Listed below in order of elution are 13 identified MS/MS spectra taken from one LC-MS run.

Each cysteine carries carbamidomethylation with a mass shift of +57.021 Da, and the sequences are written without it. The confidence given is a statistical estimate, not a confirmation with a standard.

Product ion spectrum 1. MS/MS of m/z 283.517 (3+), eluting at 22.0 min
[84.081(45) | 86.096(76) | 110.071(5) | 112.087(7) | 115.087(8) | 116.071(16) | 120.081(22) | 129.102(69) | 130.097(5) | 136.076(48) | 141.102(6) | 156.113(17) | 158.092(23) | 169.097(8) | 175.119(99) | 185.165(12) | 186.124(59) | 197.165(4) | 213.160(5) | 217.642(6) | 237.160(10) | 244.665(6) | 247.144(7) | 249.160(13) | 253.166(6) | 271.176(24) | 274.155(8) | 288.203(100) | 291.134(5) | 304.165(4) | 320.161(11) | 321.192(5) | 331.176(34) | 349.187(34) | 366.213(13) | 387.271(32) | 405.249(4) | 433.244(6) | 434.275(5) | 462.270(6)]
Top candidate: GKYIVLR
Estimated probability: 99%
Molecular formula: C40H69N11O9
Peak annotations: 288.203 = y2+, 175.119 = y1+, 86.096 = imm L/I, 186.124 = b2+, 136.076 = imm Y, 84.081 = imm K-NH3, 349.187 = b3+, 331.176 = b3-H2O+, 387.271 = y3+, 271.176 = y2-NH3+, 158.092 = y1-NH3+, 185.165 = int IV-CO, 169.097 = b2-NH3+, 112.087 = imm R-NH3, 462.270 = b4+, 434.275 = a4+, 321.192 = a3+, 213.160 = int IV, 405.249 = int KYI

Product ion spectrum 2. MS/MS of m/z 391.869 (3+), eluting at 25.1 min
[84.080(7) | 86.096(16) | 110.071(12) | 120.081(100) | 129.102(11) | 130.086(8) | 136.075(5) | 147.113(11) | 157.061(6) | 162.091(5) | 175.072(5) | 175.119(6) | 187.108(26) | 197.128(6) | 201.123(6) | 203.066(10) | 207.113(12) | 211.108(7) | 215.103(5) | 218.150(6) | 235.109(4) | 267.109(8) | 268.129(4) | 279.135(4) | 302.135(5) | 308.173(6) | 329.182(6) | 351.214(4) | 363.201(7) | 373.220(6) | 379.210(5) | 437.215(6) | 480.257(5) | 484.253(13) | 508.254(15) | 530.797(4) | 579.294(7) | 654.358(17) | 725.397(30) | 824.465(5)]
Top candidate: FSDVAGLHEAK
Estimated probability: 99%
Molecular formula: C52H80N14O17
Peak annotations: 120.081 = imm F, 725.397 = y7+, 187.108 = int DV-CO, 654.358 = y6+, 86.096 = imm L/I, 484.253 = y4+, 110.071 = imm H, 207.113 = a2+, 147.113 = y1+, 129.102 = y1-H2O+, 203.066 = int SD, 267.109 = int HE, 130.086 = y1-NH3+, 363.201 = y7++, 84.080 = imm K-NH3, 437.215 = int GLHE, 308.173 = int GLH, 329.182 = y3-H2O+, 201.123 = y2-NH3+, 218.150 = y2+, 215.103 = int DV, 379.210 = int AGLH, 302.135 = int SDV, 824.465 = y8+, 175.072 = int SD-CO, 235.109 = b2+

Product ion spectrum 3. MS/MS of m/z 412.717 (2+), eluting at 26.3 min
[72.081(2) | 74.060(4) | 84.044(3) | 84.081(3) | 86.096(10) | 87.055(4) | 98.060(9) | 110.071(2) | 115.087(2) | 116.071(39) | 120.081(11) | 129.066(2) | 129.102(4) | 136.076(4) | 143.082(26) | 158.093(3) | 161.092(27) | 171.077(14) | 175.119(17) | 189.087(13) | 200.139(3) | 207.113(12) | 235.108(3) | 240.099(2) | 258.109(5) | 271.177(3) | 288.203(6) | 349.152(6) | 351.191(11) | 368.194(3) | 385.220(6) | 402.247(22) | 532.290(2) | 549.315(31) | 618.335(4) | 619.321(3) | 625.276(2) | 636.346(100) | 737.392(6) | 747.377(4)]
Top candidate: STSFNLR
Estimated probability: 99%
Molecular formula: C35H57N11O12
Peak annotations: 636.346 = y5+, 549.315 = y4+, 161.092 = a2+, 402.247 = y3+, 175.119 = y1+, 171.077 = b2-H2O+, 189.087 = b2+, 207.113 = int SF-CO, 120.081 = imm F, 86.096 = imm L/I, 349.152 = int SFN, 288.203 = y2+, 385.220 = y3-NH3+, 737.392 = y6+, 258.109 = b3-H2O+, 74.060 = imm T, 87.055 = imm N, 618.335 = y5-H2O+, 235.108 = int SF, 271.177 = y2-NH3+, 158.093 = y1-NH3+, 619.321 = y5-NH3+, 532.290 = y4-NH3+

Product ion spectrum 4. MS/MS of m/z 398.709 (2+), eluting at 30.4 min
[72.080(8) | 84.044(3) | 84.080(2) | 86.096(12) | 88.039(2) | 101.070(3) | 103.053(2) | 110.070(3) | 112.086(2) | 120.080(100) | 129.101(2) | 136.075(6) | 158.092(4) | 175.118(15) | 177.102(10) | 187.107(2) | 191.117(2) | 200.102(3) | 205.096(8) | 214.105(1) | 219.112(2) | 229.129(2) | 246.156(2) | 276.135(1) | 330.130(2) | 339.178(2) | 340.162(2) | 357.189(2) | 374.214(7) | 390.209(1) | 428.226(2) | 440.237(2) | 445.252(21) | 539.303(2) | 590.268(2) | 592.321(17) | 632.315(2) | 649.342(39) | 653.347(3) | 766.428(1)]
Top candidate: FGFAQAR
Estimated probability: 99%
Molecular formula: C37H53N11O9
Peak annotations: 120.080 = imm F, 649.342 = y6+, 445.252 = y4+, 592.321 = y5+, 175.118 = y1+, 177.102 = a2+, 205.096 = b2+, 374.214 = y3+, 158.092 = y1-NH3+, 84.044 = imm Q-NH3, 200.102 = int AQ, 101.070 = imm Q, 191.117 = int FA-CO, 428.226 = y4-NH3+, 357.189 = y3-NH3+, 246.156 = y2+, 229.129 = y2-NH3+, 219.112 = int FA, 632.315 = y6-NH3+, 112.086 = imm R-NH3, 276.135 = int GFA

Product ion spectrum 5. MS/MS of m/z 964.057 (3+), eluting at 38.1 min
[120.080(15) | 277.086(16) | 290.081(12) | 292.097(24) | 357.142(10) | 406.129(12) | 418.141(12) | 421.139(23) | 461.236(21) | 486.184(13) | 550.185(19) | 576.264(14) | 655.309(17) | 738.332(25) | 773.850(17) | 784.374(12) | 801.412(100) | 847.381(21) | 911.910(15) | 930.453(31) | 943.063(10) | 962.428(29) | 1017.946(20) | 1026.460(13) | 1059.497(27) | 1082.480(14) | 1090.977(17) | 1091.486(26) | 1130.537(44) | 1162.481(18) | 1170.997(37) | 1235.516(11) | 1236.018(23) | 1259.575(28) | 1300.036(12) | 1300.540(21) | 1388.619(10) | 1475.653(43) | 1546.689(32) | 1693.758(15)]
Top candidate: SGM[Oxidation]EECEQTEFASEEAEEPKDNAEK
Estimated probability: 99%
Molecular formula: C115H176N30O53S2
Peak annotations: 801.412 = y7+, 1130.537 = y10+, 1475.653 = y13+, 1170.997 = y20++, 1546.689 = y14+, 930.453 = y8+, 962.428 = y17++, 1259.575 = y11+, 1059.497 = y9+, 1091.486 = y19++ M+1, 738.332 = y13++, 292.097 = b3+, 1236.018 = y21++ M+1, 421.139 = b4+, 461.236 = y4+, 847.381 = y15++, 1300.540 = y22++ M+1, 1017.946 = y18-NH3++, 550.185 = b5+, 1162.481 = y20-NH3++, 773.850 = y14++, 655.309 = int PKDNAE, 1090.977 = y19++, 277.086 = int M[Oxidation]E, 1693.758 = y15+, 911.910 = y16++, 120.080 = imm F, 576.264 = y5+, 486.184 = b5-CH4SO+, 1026.460 = y18++, 406.129 = int M[Oxidation]EE, 418.141 = int CEQ, 290.081 = int EC, 1300.036 = y22++, 1235.516 = y21++, 357.142 = b4-CH4SO+, 1388.619 = y12+

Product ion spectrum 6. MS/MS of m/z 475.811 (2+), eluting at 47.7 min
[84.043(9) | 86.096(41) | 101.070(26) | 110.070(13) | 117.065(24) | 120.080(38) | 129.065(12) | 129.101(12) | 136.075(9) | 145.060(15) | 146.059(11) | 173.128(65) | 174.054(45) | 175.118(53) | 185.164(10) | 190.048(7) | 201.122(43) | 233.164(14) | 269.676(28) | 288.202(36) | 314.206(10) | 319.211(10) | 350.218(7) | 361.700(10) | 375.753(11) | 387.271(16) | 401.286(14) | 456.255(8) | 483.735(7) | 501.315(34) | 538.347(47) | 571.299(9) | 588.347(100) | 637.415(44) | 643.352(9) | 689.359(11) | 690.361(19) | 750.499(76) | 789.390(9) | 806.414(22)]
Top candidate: TVLVHLLR
Estimated probability: 99%
Molecular formula: C44H79N13O10
Peak annotations: 750.499 = y6+, 173.128 = a2+, 175.118 = y1+, 538.347 = y4+, 637.415 = y5+, 201.122 = b2+, 86.096 = imm L/I, 288.202 = y2+, 269.676 = y4++, 401.286 = y3+, 110.070 = imm H, 375.753 = y6++, 314.206 = b3+, 319.211 = y5++, 350.218 = int LVH

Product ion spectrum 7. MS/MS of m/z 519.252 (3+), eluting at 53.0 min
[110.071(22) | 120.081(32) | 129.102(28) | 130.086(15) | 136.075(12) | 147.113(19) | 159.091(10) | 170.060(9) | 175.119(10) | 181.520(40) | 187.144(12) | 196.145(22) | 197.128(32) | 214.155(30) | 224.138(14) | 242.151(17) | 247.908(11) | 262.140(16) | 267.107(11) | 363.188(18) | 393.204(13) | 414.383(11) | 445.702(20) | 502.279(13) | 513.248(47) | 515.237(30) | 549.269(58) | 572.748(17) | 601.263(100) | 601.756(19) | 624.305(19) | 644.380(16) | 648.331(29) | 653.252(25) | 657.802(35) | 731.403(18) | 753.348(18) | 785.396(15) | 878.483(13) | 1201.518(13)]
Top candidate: QLIGDDEHVWTDK
Estimated probability: 99%
Molecular formula: C68H102N18O24
Peak annotations: 601.263 = y10++, 549.269 = y4+, 513.248 = prec-H2O+++, 657.802 = y11++, 214.155 = a2+, 515.237 = y8++, 648.331 = y5+, 129.102 = y1-H2O+, 110.071 = imm H, 445.702 = b8-H2O++, 147.113 = y1+, 624.305 = b6-H2O+, 363.188 = y3+, 753.348 = b7-H2O+, 242.151 = b2+, 572.748 = y9++, 262.140 = y2+, 130.086 = y1-NH3+, 785.396 = y6+, 224.138 = b2-H2O+, 1201.518 = y10+, 393.204 = y6++, 267.107 = int EH, 159.091 = imm W

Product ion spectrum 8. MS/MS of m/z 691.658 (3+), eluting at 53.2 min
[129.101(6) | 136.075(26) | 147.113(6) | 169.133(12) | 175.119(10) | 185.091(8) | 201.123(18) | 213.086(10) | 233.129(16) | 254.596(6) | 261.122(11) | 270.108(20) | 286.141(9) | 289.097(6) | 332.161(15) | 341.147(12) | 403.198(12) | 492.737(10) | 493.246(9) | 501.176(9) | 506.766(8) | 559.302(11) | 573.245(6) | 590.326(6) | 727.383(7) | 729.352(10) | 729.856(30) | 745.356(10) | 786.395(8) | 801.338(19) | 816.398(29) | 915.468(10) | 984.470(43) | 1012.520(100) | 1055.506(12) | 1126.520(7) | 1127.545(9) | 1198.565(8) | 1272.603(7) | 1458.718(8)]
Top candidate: DLGADTGGNPYPVAADQQQR
Estimated probability: 90%
Molecular formula: C86H133N27O33
Peak annotations: 1012.520 = y9+, 816.398 = y7+, 136.075 = imm Y, 801.338 = b9+, 201.123 = a2+, 233.129 = int PY-CO, 559.302 = y4+, 261.122 = int PY, 745.356 = y6+, 175.119 = y1+, 915.468 = y8+, 286.141 = b3+, 506.766 = y9++, 573.245 = b6+
Probable second peptide in the scan: DPGACLPYAAAPCHASASVR [z=3] - 213.086 = b2+, 270.108 = b3+, 341.147 = b4+, 501.176 = b5+, 590.326 = y6+, 727.383 = y7+, 984.470 = y9+, 1055.506 = y10+

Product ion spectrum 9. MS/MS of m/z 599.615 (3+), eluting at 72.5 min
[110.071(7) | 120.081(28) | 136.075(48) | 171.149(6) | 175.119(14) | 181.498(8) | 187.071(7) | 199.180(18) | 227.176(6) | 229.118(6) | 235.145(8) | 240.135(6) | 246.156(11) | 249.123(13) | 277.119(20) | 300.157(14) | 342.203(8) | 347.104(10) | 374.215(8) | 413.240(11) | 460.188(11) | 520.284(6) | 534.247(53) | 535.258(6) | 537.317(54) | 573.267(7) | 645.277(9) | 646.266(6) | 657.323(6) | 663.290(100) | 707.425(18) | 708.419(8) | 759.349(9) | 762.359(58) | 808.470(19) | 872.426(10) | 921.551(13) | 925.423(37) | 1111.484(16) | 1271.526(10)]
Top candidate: LLDALCGEYVECQAR
Estimated probability: 99%
Molecular formula: C75H121N21O26S2
Peak annotations: 663.290 = y5+, 762.359 = y6+, 534.247 = y4+, 136.075 = imm Y, 925.423 = y7+, 199.180 = a2+, 1111.484 = y9+, 175.119 = y1+, 300.157 = int LDA, 460.188 = int DALC, 413.240 = b4+, 246.156 = y2+, 872.426 = b8+, 1271.526 = y10+, 347.104 = int CGE, 645.277 = y5-H2O+, 374.215 = y3+, 342.203 = b3+, 187.071 = int DA, 229.118 = int LD, 227.176 = b2+, 646.266 = y5-NH3+

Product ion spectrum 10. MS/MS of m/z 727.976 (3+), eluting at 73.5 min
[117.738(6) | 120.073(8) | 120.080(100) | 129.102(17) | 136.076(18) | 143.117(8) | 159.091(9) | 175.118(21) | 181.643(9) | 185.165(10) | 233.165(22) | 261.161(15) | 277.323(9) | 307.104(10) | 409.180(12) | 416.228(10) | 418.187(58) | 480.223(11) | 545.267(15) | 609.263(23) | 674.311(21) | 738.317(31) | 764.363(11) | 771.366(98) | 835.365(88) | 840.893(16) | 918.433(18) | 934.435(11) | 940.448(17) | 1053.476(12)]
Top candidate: LFYDEAM[Oxidation]QDAFPEEGTM[Oxidation]R
Estimated probability: 90%
Molecular formula: C94H136N22O34S2
Peak annotations: 120.080 = imm F, 771.366 = y7-CH4SO+, 835.365 = y7+, 418.187 = y7++, 738.317 = y6+, 609.263 = y5+, 233.165 = a2+, 175.118 = y1+, 674.311 = y6-CH4SO+, 136.076 = imm Y, 918.433 = y8-CH4SO+, 545.267 = y5-CH4SO+, 261.161 = b2+, 409.180 = y7-H2O++, 1053.476 = y9+, 480.223 = y4+, 416.228 = y4-CH4SO+

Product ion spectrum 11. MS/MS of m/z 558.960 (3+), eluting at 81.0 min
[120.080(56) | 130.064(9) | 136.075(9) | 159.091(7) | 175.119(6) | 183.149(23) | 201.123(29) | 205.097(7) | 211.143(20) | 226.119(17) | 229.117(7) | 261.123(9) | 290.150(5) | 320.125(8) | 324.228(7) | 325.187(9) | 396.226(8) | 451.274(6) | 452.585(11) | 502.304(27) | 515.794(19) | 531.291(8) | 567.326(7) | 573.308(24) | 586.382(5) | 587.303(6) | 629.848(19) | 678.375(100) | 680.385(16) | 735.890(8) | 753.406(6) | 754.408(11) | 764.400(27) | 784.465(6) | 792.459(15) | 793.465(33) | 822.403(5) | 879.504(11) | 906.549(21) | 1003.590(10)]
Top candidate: FGDPLDEAAAFPLRR
Estimated probability: 99%
Molecular formula: C76H115N21O22
Peak annotations: 678.375 = y12++, 120.080 = imm F, 201.123 = int LD-CO, 764.400 = y14++, 573.308 = y10++, 183.149 = int PL-CO, 211.143 = int PL, 515.794 = y9++, 629.848 = y11++, 452.585 = y12+++, 320.125 = b3+, 735.890 = y13++, 229.117 = int LD, 205.097 = b2+, 175.119 = y1+, 451.274 = y8++, 290.150 = int AAF

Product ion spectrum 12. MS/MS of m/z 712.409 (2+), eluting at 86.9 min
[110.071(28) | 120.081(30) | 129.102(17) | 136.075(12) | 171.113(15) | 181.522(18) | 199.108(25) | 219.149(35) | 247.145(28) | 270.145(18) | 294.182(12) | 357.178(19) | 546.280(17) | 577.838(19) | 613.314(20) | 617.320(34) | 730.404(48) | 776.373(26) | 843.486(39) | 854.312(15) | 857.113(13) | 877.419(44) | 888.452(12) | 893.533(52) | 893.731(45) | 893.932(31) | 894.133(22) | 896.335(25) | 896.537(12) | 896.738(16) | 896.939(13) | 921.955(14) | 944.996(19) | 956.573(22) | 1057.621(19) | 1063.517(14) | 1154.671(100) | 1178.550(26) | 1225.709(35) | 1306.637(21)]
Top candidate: TPAPTLLLAGGAWR
Estimated probability: 99%
Molecular formula: C66H106N18O17
Peak annotations: 1154.671 = y11+, 730.404 = y7+, 843.486 = y8+, 1225.709 = y12+, 617.320 = y6+, 199.108 = b2+, 956.573 = y9+, 577.838 = y11++, 1057.621 = y10+, 270.145 = b3+, 546.280 = y5+, 171.113 = a2+
Probable second peptide in the scan: VFLENIIKDSVTYTEHAR [z=3] - 247.145 = b2+, 776.373 = y6+, 877.419 = y7+, 1063.517 = y9+, 1178.550 = y10+, 1306.637 = y11+

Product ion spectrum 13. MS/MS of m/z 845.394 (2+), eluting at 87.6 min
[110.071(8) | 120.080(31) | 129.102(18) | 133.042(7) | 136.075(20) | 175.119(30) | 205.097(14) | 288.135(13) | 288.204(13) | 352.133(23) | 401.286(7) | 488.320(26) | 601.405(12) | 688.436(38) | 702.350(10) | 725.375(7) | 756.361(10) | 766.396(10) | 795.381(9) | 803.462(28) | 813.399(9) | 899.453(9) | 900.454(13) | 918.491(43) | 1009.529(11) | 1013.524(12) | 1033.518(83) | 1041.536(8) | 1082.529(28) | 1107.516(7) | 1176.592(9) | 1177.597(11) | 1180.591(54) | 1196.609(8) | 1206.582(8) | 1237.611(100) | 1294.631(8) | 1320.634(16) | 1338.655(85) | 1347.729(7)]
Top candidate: FGM[Oxidation]TGFDDDSLSLLR
Estimated probability: 99%
Molecular formula: C73H112N18O26S
Peak annotations: 1237.611 = y11+, 1338.655 = y12+, 1033.518 = y9+, 1180.591 = y10+, 918.491 = y8+, 688.436 = y6+, 120.080 = imm F, 175.119 = y1+, 803.462 = y7+, 488.320 = y4+, 352.133 = b3+, 1320.634 = y12-H2O+, 205.097 = b2+, 288.135 = b3-CH4SO+, 288.204 = y2+, 601.405 = y5+, 813.399 = prec-CH4SO++, 401.286 = y3+

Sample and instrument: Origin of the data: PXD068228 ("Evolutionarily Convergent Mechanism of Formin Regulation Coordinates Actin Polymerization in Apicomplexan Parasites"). The sample originates from Toxoplasma gondii ME49. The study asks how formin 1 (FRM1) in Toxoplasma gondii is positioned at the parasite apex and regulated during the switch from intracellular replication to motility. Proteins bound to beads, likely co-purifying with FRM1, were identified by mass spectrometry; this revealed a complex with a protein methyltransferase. Sample conditions: strain: ME49; extract: in-gel tryptic digest. Enzyme used for proteolysis: trypsin. Mass spectrometer: Orbitrap Eclipse.